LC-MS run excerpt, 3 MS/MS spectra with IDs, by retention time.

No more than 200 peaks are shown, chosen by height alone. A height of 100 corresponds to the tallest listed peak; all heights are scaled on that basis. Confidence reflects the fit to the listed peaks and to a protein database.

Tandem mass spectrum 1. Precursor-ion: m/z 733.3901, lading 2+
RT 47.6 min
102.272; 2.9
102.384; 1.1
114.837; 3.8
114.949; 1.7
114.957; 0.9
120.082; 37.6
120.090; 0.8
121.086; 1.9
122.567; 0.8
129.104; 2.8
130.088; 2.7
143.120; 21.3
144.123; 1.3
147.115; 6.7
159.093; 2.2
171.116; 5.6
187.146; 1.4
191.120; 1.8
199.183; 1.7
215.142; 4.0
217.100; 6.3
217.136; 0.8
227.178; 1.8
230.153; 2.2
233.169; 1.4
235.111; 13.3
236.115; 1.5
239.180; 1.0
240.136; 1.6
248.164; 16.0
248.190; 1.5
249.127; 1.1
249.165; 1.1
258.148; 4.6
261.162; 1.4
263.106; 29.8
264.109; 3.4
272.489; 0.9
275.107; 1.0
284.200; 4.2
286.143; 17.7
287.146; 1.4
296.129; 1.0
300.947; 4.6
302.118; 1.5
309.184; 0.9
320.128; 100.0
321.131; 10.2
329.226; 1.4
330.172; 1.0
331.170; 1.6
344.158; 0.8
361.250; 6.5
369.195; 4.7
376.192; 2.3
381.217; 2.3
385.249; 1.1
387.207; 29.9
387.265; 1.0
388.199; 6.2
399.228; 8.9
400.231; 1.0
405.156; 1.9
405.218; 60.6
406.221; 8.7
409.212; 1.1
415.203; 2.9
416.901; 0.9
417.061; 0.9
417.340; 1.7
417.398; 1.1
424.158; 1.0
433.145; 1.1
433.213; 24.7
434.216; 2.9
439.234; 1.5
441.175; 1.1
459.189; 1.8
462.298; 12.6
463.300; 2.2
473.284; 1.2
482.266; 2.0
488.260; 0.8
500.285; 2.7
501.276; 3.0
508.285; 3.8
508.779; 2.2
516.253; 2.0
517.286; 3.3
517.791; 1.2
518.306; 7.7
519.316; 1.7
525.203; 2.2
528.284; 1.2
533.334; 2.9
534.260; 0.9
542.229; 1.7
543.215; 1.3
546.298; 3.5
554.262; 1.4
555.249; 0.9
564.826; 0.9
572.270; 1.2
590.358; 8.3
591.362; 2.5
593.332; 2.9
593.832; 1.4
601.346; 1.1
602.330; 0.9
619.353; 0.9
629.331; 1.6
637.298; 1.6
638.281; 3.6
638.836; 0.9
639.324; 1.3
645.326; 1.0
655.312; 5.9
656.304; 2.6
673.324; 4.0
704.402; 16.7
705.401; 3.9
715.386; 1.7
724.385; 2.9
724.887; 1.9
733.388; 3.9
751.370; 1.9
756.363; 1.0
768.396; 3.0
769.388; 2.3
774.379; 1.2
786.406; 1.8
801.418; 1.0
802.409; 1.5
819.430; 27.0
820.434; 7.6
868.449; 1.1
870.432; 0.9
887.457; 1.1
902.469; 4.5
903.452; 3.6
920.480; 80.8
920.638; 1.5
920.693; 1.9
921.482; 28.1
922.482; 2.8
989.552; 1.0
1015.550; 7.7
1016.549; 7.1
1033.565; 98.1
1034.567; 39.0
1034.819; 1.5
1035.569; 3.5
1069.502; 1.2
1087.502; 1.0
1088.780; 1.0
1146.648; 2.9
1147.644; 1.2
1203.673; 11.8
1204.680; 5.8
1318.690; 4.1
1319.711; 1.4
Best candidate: FDGILTDNGATITK
Match confidence: 99%
Lower-ranked matches: nothing close
Calculated monoisotopic mass: 1464.7460 Da
Protein's organism: Leuconostoc gelidum
Annotated peaks:
b3	320.128
y10	1033.565
y9	920.480
a4	405.218
y10 M+1	1034.567
imm. F	120.082
b2	263.106
y9 M+1	921.482
y8	819.430
b4	433.213
internal GI-28	143.120
internal DGI	286.143
y7	704.402
y2	248.164
a2	235.111
y4	462.298
y12	1203.673
b3 M+1	321.131
internal DGIL	399.228
a4 M+1	406.221
y6	590.358
y10-18	1015.550
a5	518.306
y8 M+1	820.434
y10-18 M+1	1016.549
y1	147.115
y3	361.250
y12 M+1	1204.680
internal GI	171.116
y9-18	902.469
internal GIL	284.200
y13	1318.690
internal LT	215.142
parent^2	733.388
y7 M+1	705.401
y10-18^2	508.285
y9-17	903.452
y10 M+2	1035.569
b5	546.298
b2 M+1	264.109
y10^2	517.286
y11	1146.648
y12-18^2	593.332
b4 M+1	434.216
b4-18	415.203
y5	533.334
parent-18^2	724.385
y9 M+2	922.482
y1-18	129.104
y1-17	130.088
y6 M+1	591.362
y4 M+1	463.300
y2-18	230.153
parent-18^2 M+1	724.887
imm. F M+1	121.086
internal IL	227.178
internal IL-28	199.183
b6-18	629.331
b3-18	302.118
a2 M+1	236.115
y8-17	802.409
internal LT-28	187.146
y12-18^2 M+1	593.832
internal DGI M+1	287.146
internal GI-28 M+1	144.123
y10^2 M+1	517.791
y11 M+1	1147.644
b5-18	528.284
internal GILT	385.249
y2 M+1	249.165
internal DGIL M+1	400.231
y8-18	801.418
internal LTD	330.172
y11-18^2	564.826
internal NGAT	344.158

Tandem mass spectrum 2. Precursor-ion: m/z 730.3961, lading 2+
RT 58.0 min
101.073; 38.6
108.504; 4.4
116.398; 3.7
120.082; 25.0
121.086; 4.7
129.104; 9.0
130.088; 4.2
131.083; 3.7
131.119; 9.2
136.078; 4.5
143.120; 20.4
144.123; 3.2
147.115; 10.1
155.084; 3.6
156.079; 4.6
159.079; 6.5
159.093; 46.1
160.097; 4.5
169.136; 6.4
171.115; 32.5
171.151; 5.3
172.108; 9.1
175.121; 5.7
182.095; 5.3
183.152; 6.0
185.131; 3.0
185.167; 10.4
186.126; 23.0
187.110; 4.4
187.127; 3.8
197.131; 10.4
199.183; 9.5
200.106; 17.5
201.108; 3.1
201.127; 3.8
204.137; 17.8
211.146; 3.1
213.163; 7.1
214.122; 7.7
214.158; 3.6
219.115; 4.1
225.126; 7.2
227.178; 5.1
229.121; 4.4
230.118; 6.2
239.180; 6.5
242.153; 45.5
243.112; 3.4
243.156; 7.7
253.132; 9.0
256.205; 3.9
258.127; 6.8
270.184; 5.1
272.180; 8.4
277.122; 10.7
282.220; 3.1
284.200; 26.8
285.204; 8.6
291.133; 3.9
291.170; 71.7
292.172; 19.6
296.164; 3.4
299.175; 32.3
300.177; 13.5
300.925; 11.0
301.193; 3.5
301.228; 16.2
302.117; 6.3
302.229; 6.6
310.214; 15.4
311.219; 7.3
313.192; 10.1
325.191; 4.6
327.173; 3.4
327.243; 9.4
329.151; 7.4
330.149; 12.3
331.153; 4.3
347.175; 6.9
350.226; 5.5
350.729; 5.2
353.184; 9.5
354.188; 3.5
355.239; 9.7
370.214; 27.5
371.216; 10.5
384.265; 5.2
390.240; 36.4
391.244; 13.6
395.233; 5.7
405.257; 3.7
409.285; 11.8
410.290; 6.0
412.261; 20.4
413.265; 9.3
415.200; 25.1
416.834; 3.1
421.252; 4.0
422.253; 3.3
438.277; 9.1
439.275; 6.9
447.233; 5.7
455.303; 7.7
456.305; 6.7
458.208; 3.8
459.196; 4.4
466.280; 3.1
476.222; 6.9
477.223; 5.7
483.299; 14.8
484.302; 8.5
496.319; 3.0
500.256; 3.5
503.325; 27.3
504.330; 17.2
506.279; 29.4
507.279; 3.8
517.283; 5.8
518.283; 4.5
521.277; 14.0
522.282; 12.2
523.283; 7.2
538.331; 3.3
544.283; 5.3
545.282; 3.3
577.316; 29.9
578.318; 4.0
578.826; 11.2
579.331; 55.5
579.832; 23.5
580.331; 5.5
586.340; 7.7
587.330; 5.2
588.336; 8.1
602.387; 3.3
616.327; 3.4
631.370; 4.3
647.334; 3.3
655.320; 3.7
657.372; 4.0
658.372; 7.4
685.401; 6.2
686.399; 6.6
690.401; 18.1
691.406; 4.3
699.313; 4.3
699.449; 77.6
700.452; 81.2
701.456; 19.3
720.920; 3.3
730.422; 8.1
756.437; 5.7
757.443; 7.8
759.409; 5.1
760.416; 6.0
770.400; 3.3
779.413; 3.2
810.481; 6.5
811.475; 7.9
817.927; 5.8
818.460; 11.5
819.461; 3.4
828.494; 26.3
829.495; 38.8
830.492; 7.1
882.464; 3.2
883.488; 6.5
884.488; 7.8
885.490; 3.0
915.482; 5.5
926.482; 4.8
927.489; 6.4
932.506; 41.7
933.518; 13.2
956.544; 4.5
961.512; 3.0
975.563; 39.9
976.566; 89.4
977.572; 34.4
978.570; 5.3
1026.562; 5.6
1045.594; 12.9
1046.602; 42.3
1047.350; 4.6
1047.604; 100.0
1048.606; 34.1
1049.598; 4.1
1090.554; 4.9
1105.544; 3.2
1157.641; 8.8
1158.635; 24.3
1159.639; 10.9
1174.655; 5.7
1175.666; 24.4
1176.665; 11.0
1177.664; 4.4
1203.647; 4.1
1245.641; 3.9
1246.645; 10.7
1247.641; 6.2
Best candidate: IDWINQLAPYAR
Match confidence: 90%
Lower-ranked matches: nothing close
Calculated monoisotopic mass: 1458.7619 Da
Annotated peaks:
imm. W	159.093
y8	932.506
imm. Q	101.073
y5	577.316
y4	506.279
b3	415.200
y6	690.401
y8 M+1	933.518
y9	1045.594
y7	818.460
y1	175.121
y8-17	915.482
imm. W M+1	160.097
imm. Y	136.078
b2	229.121
y6 M+1	691.406
y5 M+1	578.318
a2	201.127
y4 M+1	507.279
y7 M+1	819.461
b6	770.400
Likely also present: LGIQAFEPVLVSGK, charge 2, m/z 729.43; its peaks: y1 147.115, b2 171.115, y2 204.137, b3 284.200, y3 291.170, y4 390.240, b4 412.261, b5 483.299, y5 503.325, y7 699.449, b7 759.409, y8 828.494, y9 975.563, y10 1046.602, y11 1174.655

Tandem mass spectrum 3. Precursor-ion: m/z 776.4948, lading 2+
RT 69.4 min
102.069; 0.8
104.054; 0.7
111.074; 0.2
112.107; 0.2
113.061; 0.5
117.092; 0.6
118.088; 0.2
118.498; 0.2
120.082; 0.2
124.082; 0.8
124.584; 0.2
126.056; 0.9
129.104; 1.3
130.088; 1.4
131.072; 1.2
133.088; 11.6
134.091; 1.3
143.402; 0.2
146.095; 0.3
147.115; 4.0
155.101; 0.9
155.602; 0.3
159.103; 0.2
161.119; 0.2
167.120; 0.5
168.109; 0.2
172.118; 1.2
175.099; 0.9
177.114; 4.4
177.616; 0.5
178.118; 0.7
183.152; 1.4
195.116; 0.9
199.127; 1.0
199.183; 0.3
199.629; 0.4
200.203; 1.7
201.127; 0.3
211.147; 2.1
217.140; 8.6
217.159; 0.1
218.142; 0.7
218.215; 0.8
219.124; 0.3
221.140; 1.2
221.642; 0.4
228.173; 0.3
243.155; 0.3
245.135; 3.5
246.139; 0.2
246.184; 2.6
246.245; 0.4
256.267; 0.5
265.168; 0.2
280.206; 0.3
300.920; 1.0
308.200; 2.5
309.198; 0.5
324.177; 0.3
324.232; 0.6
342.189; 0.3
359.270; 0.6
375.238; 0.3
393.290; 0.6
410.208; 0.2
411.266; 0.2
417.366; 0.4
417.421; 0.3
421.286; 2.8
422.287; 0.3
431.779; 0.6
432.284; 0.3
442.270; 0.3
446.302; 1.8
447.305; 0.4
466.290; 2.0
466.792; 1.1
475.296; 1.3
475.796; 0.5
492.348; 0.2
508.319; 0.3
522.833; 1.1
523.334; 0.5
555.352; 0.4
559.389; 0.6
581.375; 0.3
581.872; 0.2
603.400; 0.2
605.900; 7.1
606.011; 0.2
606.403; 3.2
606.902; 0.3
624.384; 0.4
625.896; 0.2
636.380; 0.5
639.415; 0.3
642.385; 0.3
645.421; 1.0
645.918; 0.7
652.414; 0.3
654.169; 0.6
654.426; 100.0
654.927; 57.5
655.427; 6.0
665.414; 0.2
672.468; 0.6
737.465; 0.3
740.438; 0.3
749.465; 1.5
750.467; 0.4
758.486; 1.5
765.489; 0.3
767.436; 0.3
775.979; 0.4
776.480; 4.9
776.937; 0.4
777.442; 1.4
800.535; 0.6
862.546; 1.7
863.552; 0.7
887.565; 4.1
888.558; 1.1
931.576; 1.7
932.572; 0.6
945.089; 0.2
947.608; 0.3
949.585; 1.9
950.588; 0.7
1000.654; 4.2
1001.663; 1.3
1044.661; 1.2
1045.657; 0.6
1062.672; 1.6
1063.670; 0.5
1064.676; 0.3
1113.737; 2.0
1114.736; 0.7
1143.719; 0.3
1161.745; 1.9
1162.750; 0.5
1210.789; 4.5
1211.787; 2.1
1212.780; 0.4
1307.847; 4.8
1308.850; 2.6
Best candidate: MIPPIISQLISLVK
Match confidence: 99%
Lower-ranked matches: nothing close
Calculated monoisotopic mass: 1550.9470 Da
Annotated peaks:
y12^2	654.426
y12^2 M+1	654.927
a2	217.140
y11^2	605.900
y12^2 M+2	655.427
y12	1307.847
y11	1210.789
y9	1000.654
y8	887.565
y1	147.115
b2	245.135
y11^2 M+1	606.403
internal IPPI	421.286
y2	246.184
y12 M+1	1308.850
internal IPP	308.200
internal IP	211.147
y11 M+1	1211.787
y10	1113.737
y4	446.302
y1-17	130.088
internal IP-28	183.152
y9 M+1	1001.663
y1-18	129.104
y12-18^2	645.421
internal PP	195.116
y10 M+1	1114.736
a2 M+1	218.142
imm. M	104.054
y12-18^2 M+1	645.918
y6	672.468
y7	800.535
y3	359.270
y5	559.389
internal PII	324.232
internal PP-28	167.120
internal PPIISQ	636.380
y4 M+1	447.305
y11 M+2	1212.780
b3	342.189
internal IPPI M+1	422.287
internal PPIIS	508.319
internal PIISQL	652.414
b3-18	324.177
y11^2 M+2	606.902
internal IS	201.127
y2-18	228.173
internal IISQ	442.270
b2 M+1	246.139
b6	665.414
internal PIIS	411.266

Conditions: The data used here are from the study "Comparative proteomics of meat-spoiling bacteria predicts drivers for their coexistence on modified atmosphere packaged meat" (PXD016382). Recorded for this sample: material: bacterial cells; medium: meat simulation medium; time: exponential growth phase. The digestion used trypsin. Data were collected with HCD fragmentation on Q Exactive HF-X.